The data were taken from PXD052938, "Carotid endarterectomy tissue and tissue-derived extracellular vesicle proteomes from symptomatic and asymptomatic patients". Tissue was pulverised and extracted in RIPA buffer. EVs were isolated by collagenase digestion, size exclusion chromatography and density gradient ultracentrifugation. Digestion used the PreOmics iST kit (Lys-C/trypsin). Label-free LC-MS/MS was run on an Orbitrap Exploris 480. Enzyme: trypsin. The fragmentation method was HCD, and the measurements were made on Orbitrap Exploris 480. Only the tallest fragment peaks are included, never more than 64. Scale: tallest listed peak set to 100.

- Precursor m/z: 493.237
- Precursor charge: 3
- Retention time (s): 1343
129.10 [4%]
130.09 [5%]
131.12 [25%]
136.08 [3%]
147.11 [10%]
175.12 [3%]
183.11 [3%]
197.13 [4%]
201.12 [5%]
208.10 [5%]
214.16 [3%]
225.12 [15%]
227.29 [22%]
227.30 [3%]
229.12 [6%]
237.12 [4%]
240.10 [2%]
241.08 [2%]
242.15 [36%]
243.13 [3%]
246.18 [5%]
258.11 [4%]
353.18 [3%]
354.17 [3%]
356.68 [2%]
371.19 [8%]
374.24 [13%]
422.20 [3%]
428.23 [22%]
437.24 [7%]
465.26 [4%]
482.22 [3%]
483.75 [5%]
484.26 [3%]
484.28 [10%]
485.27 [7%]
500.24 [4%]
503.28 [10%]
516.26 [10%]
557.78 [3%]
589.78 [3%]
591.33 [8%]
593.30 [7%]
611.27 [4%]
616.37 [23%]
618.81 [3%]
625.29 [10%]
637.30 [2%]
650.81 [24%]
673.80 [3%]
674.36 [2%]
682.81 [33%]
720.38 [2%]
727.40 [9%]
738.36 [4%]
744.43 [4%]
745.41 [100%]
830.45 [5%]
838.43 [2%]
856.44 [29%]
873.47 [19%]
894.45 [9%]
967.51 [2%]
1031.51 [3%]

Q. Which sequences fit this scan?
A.
* IDAM(+15.99)HGVM(+15.99)GPYVR [99%]

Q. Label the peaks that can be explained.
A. y12++ (682.81), y12-CH4SO++ (650.81), y11++ (625.29), y9++ (516.26), y8+ (894.45), y5+ (591.33), y11-CH4SO++ (593.30), b2+ (229.12), a2+ (201.12), y8-CH4SO+ (830.45), y6+ (738.36), y9-CH4SO++ (484.26), y10-CH4SO++ (557.78), y1+ (175.12), y12-H2O++ (673.80), y9+ (1031.51), imm. Y (136.08), y10++ (589.78), y6-CH4SO+ (674.36), y9-CH4SO+ (967.51)

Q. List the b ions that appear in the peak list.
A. b2.